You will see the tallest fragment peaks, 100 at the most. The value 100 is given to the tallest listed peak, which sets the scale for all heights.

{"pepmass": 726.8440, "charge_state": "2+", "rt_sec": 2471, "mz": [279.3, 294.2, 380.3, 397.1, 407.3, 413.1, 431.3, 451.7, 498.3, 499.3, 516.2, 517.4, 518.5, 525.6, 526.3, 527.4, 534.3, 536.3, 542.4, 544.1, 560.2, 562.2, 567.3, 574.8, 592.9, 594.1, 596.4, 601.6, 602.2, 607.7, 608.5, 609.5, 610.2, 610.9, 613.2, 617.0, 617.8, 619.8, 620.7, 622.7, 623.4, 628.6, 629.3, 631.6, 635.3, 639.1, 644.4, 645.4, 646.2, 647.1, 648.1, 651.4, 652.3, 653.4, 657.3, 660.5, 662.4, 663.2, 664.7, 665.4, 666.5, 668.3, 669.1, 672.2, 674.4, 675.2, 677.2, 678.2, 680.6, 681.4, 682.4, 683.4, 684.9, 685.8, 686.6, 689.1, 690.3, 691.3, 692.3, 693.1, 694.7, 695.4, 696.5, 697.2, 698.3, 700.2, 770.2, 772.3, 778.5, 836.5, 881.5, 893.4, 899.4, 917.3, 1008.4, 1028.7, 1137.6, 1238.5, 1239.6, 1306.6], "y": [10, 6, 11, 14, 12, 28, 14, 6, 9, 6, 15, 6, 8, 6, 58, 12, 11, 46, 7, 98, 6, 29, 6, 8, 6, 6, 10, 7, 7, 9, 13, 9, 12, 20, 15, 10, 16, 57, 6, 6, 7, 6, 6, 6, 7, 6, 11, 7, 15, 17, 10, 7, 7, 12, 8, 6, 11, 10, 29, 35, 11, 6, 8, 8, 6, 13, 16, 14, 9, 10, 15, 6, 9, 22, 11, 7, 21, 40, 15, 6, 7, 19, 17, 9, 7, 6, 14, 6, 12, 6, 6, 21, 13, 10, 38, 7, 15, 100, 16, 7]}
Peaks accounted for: [(294.2, "y2"), (407.3, "y3"), (536.3, "y4"), (560.2, "b5"), (619.8, "y10^2"), (657.3, "b6-18"), (665.4, "y5"), (666.5, "y5 iso1"), (675.2, "b6"), (778.5, "y6"), (893.4, "y7"), (899.4, "b8-18"), (917.3, "b8"), (1008.4, "y8"), (1137.6, "y9"), (1238.5, "y10"), (1239.6, "y10 iso1"), (1306.6, "b11")]
Call: TITEDDIEELM(ox)K
Confidence: confident
Alternatives: none close
Molecular formula: C60H101N13O26S
Mass error: +2.3 ppm
Cleavages seen: 10 of 11
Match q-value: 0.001
Protein match: Troponin C, slow skeletal and cardiac muscles (Tnnc1, P19123)
Position in protein: 127-138
Cleavage: one end was not made by the enzyme
Order not fixed by the main ion series: T1-I2

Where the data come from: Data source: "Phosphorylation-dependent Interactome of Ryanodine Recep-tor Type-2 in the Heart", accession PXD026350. Species sampled: Mus musculus. Recorded for this sample: material: heart ventricle lysate; treatment: anti-RyR2 antibody. The enzyme used for digestion was trypsin. Measured on LTQ Orbitrap Discovery (CID). The fragment scans are low resolution (about ±0.5 m/z).